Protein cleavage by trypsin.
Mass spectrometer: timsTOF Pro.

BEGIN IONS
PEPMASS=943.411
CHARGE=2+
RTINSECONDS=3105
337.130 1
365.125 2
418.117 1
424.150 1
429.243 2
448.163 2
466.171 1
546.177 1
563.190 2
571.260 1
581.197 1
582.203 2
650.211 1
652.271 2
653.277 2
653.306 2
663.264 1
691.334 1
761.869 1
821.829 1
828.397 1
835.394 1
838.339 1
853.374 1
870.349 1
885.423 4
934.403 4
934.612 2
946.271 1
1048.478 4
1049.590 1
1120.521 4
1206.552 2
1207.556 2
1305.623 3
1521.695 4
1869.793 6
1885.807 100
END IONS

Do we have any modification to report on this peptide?
Yes (carbamidomethylation on C1).

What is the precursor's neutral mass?
Subtract 1.00728 from the m/z and multiply the result by 2: 1884.807 Da.

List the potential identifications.
C(cam)GFTDVSAYGHFDGQPK
Match probability: 99%
Other possibilities: none

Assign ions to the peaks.
1885.807 = prec | 885.423 = y8 | 934.403 = prec-H2O^2 | 1521.695 = y14 | 1048.478 = y9 | 1305.623 = y12 | 1207.556 = y11 iso1 | 448.163 = b4-H2O | 1206.552 = y11 | 365.125 = b3 | 653.306 = y12^2 | 563.190 = b5-H2O | 429.243 = y4 | 581.197 = b5 | 466.171 = b4 | 828.397 = y7 | 870.349 = b16^2 | 691.334 = y6 | 337.130 = a3 | 838.339 = b8 | 821.829 = b15^2

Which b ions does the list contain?
b3, b4, b5, b8, b15 and b16.